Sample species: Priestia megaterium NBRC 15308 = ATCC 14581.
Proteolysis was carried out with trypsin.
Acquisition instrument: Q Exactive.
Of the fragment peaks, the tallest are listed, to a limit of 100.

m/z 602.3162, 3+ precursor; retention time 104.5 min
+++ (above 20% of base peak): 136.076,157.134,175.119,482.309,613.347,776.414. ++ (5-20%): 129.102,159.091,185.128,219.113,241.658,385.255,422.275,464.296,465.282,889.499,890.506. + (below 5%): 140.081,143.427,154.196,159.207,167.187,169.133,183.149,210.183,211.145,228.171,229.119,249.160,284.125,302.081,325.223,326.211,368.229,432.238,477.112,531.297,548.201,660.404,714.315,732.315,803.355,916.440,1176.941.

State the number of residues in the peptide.
Residues: 16.

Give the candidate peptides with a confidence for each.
{"ALIDTCDLALYMPPLR": "almost certain, 99%"}

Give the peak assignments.
482.31 y4+ | 136.08 Imm-Y | 776.41 y6+ | 157.13 a2+ | 613.35 y5+ | 175.12 y1+ | 385.26 y3+ | 465.28 y4-NH3+ | 185.13 b2+ | 241.66 y4++ | 889.50 y7+ | 464.30 y4-H2O+ | 368.23 y3-NH3+ | 211.15 internal PL | 183.15 internal PL-CO | 229.12 internal ID | 916.44 b9+ | 732.32 b7+ | 714.32 b7-H2O+

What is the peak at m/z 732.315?
You are looking at b7+ at m/z 732.315, which corresponds to the first 7 residues (ALIDTCD), charge 1+.

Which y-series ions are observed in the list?
y1, y3, y4, y5, y6 and y7.